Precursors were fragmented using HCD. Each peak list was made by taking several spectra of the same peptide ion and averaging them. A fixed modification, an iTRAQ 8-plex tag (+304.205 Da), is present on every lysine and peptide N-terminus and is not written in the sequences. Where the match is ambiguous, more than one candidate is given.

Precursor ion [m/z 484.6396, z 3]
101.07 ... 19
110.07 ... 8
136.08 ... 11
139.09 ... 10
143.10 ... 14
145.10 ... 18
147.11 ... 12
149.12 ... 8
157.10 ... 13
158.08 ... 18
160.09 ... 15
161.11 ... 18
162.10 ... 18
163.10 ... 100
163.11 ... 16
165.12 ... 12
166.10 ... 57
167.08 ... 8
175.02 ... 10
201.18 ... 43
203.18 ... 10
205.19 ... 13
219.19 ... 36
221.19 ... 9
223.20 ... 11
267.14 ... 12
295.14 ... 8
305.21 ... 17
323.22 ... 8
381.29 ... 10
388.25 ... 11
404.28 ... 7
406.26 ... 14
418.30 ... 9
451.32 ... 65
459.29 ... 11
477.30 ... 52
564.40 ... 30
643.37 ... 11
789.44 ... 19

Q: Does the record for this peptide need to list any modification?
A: No, nothing to report.

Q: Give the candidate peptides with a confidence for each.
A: TAPSQVLK
How sure: 99%
Alternatives: n/a

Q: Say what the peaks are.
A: 451.32 [y1], 477.30 [b2], 564.40 [y2], 101.07 [immonium Q], 789.44 [b5], 305.21 [cleaved tag], 406.26 [b1], 643.37 [b4-H2O], 459.29 [b2-H2O]

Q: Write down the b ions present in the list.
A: b1, b2 and b5.

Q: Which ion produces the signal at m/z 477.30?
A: Assignment for m/z 477.30: b2, i.e. the first 2 residues (TA), charge 1+.

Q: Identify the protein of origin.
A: Dihydroorotase (pyrC, P05020), residues 2 to 9.

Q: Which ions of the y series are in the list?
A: y1 and y2.